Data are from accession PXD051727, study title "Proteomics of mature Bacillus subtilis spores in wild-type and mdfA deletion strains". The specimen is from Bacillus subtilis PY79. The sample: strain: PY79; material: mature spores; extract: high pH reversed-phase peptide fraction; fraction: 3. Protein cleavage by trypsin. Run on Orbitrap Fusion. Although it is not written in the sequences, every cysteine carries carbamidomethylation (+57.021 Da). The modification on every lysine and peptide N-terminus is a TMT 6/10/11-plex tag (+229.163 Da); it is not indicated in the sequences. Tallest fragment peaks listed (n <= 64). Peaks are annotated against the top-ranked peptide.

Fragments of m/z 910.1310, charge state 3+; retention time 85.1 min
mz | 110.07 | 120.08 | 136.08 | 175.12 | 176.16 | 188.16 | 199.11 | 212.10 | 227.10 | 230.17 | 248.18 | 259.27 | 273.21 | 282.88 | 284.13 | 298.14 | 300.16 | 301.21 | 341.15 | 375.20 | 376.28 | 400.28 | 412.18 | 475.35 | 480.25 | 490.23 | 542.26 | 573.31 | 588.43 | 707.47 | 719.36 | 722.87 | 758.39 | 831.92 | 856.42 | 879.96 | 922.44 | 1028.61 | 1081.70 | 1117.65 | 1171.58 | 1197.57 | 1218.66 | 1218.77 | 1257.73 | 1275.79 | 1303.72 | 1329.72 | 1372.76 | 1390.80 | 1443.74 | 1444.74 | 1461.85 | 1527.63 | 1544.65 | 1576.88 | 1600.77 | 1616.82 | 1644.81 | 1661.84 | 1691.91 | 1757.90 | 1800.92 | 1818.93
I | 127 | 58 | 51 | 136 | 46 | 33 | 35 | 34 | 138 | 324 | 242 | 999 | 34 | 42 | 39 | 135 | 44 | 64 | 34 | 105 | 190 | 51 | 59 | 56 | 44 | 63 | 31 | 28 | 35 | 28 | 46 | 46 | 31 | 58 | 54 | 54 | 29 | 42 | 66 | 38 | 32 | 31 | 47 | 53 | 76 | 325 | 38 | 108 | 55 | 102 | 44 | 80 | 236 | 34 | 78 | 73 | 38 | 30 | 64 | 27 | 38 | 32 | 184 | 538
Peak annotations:
imm(H)	110.07
imm(F)	120.08
imm(Y)	136.08
tag ion	230.17
y1	376.28
b3	573.31
y15 3+	719.36
b5	758.39
y8-CH4SO	1218.66
Best candidate: EVDANYFQHIPYLEQEM(ox)K - 0.60; other - 0.40